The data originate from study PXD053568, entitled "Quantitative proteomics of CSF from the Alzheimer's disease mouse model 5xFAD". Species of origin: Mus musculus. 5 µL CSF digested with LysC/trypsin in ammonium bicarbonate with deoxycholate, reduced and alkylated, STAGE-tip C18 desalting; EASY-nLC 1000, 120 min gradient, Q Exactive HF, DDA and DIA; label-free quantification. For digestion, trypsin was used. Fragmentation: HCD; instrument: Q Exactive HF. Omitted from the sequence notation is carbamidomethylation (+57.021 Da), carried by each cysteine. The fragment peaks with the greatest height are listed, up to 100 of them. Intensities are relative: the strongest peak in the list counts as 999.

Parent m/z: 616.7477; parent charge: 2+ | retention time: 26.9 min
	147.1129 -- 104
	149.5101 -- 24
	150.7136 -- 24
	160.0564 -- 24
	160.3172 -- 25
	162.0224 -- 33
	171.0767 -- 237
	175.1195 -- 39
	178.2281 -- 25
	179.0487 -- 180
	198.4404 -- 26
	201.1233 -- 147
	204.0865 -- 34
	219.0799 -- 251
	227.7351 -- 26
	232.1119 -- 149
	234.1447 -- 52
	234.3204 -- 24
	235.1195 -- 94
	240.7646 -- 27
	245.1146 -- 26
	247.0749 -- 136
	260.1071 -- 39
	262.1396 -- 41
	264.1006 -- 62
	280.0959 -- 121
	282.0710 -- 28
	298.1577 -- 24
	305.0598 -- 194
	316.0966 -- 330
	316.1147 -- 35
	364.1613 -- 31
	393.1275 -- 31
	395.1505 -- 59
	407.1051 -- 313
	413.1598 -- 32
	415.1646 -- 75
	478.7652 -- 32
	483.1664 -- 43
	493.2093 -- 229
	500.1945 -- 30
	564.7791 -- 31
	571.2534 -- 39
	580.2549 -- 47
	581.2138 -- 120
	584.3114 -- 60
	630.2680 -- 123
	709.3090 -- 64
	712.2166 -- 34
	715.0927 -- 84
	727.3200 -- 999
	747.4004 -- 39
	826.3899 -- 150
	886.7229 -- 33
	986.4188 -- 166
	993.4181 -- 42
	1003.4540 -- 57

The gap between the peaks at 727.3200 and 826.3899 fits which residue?
The spacing comes out at 99.0699. That corresponds to valine (V), residue mass 99.0684.

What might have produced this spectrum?
DMCVPHCADK
Certainty: 99%

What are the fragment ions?
y1 (147.1129); y2 (262.1396); y4 (493.2093); y5 (630.2680); y6 (727.3200); y6++ (364.1613); y7 (826.3899); y8 (986.4188); b2 (247.0749); b3 (407.1051); y2-NH3 (245.1146); y6-H2O (709.3090); a2 (219.0799); int(CV-CO) (232.1119); int(PH) (235.1195); int(CV) (260.1071); int(PHC) (395.1505); int(PHCAD) (581.2138)

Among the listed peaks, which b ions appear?
b2 and b3.

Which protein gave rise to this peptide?
Multiple epidermal growth factor-like domains protein 10 (Megf10, Q6DIB5), residues 103 to 112.

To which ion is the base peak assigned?
The signal at m/z 727.3200 corresponds to y6, namely the last 6 residues (PHCADK), charge 1+.

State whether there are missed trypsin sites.
Missed sites: 0.